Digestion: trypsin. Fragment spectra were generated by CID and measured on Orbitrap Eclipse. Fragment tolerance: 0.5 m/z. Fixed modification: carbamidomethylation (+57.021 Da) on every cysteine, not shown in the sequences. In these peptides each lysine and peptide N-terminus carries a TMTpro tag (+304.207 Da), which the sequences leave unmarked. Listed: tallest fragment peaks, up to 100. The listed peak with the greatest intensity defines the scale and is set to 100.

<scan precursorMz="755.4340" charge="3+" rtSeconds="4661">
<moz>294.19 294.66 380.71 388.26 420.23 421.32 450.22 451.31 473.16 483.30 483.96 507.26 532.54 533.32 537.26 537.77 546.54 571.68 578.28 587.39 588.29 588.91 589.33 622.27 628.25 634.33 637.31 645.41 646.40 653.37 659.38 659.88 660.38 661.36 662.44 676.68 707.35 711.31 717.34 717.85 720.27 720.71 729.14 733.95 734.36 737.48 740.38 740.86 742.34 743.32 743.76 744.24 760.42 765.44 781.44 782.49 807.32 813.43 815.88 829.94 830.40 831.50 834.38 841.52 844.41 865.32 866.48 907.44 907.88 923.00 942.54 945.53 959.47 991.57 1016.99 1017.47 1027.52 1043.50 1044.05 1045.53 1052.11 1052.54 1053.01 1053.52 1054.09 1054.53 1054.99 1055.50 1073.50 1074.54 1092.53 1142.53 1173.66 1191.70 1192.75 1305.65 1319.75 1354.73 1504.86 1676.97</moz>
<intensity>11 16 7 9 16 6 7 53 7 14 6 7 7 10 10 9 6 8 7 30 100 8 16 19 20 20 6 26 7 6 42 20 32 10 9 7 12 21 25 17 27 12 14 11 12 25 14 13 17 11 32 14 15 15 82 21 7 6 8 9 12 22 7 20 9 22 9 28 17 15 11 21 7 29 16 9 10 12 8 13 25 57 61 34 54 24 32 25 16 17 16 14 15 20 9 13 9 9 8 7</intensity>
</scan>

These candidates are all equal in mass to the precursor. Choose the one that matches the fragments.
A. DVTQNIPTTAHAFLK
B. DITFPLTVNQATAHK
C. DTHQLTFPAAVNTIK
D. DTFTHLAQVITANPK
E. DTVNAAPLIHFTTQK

Option B. The counts of b and y ions that match are 11 for A, 26 for B, 7 for C, 9 for D and 9 for E.

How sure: firm, 99%
Interpreted peaks:
m/z 451.31: y1
m/z 588.29: y2
m/z 294.66: y2^2+
m/z 659.38: y3
m/z 760.42: y4
m/z 380.71: y4^2+
m/z 831.50: y5
m/z 959.47: y6
m/z 1073.50: y7
m/z 537.26: y7^2+
m/z 637.31: y9^2+
m/z 742.34: y11^2+
m/z 815.88: y12^2+
m/z 923.00: y14^2+
m/z 420.23: b1
m/z 533.32: b2
m/z 634.33: b3
m/z 781.44: b4
m/z 991.57: b6
m/z 1092.53: b7
m/z 1191.70: b8
m/z 1305.65: b9
m/z 653.37: b9^2+
m/z 717.34: b10^2+
m/z 1504.86: b11
m/z 1676.97: b13
m/z 907.44: b14^2+
m/z 813.43: y5-H2O
m/z 942.54: y6-NH3
m/z 1173.66: b8-H2O
m/z 743.76: b11-H2O^2+
m/z 829.94: b13-H2O^2+
m/z 421.32: b1 iso1
m/z 782.49: b4 iso1
m/z 1192.75: b8 iso1